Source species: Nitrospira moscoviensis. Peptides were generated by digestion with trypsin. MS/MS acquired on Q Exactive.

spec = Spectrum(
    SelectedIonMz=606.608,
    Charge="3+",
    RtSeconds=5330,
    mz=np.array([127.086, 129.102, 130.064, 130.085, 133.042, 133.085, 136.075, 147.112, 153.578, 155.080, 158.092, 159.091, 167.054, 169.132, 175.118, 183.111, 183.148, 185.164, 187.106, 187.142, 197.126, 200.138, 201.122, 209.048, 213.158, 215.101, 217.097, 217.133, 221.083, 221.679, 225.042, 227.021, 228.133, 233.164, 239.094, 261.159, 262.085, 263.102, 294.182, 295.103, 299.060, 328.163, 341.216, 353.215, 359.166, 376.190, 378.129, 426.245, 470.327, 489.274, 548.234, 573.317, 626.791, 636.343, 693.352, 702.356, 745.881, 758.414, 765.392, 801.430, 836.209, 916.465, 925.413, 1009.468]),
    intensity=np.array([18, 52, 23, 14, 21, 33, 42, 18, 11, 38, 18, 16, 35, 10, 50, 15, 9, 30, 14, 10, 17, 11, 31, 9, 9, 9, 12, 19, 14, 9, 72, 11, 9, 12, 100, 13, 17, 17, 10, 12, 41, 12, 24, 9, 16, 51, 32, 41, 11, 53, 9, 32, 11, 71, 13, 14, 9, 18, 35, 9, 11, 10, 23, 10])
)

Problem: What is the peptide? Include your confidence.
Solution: FDDIGPFTC[Carbamidomethyl]EFISNR
How sure: 0.99

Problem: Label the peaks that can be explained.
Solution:
| m/z | ion |
|---|---|
| 175.118 | y1 |
| 376.190 | y3 |
| 489.274 | y4 |
| 636.343 | y5 |
| 765.392 | y6 |
| 925.413 | y7 |
| 263.102 | b2 |
| 378.129 | b3 |
| 548.234 | b5 |
| 158.092 | y1-17 |
| 359.166 | y3-17 |
| 626.791 | y10-18^2+ |
| 133.042 | immonium C(cam) |

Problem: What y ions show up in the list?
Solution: y1, y3, y4, y5, y6 and y7.

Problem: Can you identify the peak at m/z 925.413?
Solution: The identity of the m/z 925.413 peak is y7: the last 7 residues (CEFISNR), charge 1+.

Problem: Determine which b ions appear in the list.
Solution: b2, b3 and b5.